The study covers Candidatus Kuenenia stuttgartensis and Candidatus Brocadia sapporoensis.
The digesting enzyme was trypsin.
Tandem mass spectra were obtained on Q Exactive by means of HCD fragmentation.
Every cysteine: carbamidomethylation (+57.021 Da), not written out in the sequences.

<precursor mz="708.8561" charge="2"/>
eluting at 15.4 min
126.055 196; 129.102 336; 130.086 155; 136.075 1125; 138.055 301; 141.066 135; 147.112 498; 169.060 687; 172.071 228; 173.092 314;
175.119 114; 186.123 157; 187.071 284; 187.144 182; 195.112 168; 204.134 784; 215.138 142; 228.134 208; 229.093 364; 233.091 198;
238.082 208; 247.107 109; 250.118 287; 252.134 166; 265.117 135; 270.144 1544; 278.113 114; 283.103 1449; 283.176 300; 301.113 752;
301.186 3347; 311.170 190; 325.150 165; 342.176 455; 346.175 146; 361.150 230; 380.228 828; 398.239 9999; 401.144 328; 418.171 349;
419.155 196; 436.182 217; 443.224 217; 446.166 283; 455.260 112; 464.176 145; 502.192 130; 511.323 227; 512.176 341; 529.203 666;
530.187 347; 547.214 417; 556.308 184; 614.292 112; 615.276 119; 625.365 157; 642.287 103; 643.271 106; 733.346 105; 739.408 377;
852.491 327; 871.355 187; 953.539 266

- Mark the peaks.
    147.112 y1
  204.134 y2
  301.186 y3
  398.239 y4
  511.323 y5
  625.365 y6
  739.408 y7
  852.491 y8
  953.539 y9
  187.071 b2
  301.113 b3
  464.176 b4
  129.102 y1-H2O
  130.086 y1-NH3
  186.123 y2-H2O
  283.176 y3-H2O
  380.228 y4-H2O
  169.060 b2-H2O
  283.103 b3-H2O
  446.166 b4-H2O
  547.214 b5-H2O
  436.182 a4
  172.071 int(GN)
  187.144 int(TI-CO)
  195.112 int(PP)
  215.138 int(TI)
  228.134 int(IN)
  229.093 int(NN)
  247.107 int(YT-H2O)
  250.118 int(NY-CO)
  252.134 int(PPG)
  265.117 int(YT)
  278.113 int(NY)
  342.176 int(INN)
  443.224 int(TINN)
  455.260 int(INNI)
  136.075 immonium Y

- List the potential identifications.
    EGNYTINNIPPGK | very high, 99%

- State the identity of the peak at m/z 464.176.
  m/z 464.176 = b4; the first 4 residues (EGNY), charge 1+.

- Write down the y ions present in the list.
  y1, y2, y3, y4, y5, y6, y7, y8 and y9.

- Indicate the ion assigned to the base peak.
  That peak, m/z 398.239, is y4: the last 4 residues (PPGK), charge 1+.

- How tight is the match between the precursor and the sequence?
  Calc. m/z 708.8595, error -4.8 ppm.